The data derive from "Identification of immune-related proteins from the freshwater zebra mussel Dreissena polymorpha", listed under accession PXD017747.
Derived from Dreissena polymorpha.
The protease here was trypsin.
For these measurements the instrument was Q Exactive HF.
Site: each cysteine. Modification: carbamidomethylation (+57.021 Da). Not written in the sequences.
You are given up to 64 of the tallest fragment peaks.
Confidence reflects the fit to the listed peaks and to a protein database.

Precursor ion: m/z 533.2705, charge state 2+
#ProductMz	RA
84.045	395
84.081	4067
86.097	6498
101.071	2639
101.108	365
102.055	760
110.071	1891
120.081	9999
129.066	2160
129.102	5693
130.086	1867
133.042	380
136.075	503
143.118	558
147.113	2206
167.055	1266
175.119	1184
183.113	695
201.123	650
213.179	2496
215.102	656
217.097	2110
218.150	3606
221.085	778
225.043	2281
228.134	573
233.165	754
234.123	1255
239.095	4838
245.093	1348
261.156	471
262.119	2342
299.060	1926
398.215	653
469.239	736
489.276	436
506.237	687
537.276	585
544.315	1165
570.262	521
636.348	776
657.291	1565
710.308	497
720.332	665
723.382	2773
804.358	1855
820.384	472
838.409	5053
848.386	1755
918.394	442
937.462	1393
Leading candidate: GAVN[Deamidated]SFRDAK [0.99]
PTMs: deamidation on N4 | Error: +1.3 ppm | Backbone bonds with an ion: 7 of 9 | Precursor neutral mass: 1064.526 Da | Stretches of unproven order: G1-A2, R7-D8
Annotation: 120.081 -> imm F | 129.102 -> y1-H2O+ | 838.409 -> y7+ | 84.081 -> imm K-NH3 | 218.150 -> y2+ | 723.382 -> y6+ | 101.071 -> a2+ | 147.113 -> y1+ | 129.066 -> b2+ | 130.086 -> y1-NH3+ | 848.386 -> b8+ | 937.462 -> y8+ | 636.348 -> y5+ | 469.239 -> y8++ | 506.237 -> int(N[Deamidated]SFR) | 215.102 -> int(VN[Deamidated]) | 201.123 -> y2-NH3+ | 228.134 -> b3+ | 820.384 -> y7-H2O+ | 489.276 -> y4+ | 101.108 -> imm K